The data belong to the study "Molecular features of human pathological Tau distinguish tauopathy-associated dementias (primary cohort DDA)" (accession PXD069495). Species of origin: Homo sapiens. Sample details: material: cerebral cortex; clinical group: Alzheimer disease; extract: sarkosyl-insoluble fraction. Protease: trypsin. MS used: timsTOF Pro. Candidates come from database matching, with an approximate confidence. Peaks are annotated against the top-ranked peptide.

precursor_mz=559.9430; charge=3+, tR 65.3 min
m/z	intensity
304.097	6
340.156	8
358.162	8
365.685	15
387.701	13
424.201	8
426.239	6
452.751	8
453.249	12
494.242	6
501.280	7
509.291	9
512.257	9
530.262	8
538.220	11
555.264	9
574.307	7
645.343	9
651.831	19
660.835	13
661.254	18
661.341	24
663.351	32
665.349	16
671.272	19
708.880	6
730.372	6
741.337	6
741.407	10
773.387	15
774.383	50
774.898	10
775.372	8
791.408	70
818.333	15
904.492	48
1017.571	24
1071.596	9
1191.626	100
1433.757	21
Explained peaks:
y5+ 663.351
y6+ +Q 791.408
y7+ +I 904.492
y7++ 452.751
y8+ +L 1017.571
y8++ 509.291
y9+ +C(pam) 1191.626
y10++ +E 660.835
y11+ +L 1433.757
y12++ +D 774.898
b3+ +EDL 358.162
b5+ +EC(pam) 661.254
y5-H2O+ 645.343
y6-H2O+ 773.387
y6-NH3+ 774.383
y6-NH3++ 387.701
y10-H2O++ 651.831
b3-H2O+ 340.156
EC(pam) internal 304.097
LEC(pam)L internal 530.262
Candidate peptides:
#1 EDLEC(pam)LIQEQMKK (99%)
PTMs: propionamide on C5 | Monoisotopic mass: 1676.8113 Da | Mass error: -2.5 ppm | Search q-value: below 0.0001 | Protein match: Gamma-adducin (ADD3, Q9UEY8) | Protein's organism: Homo sapiens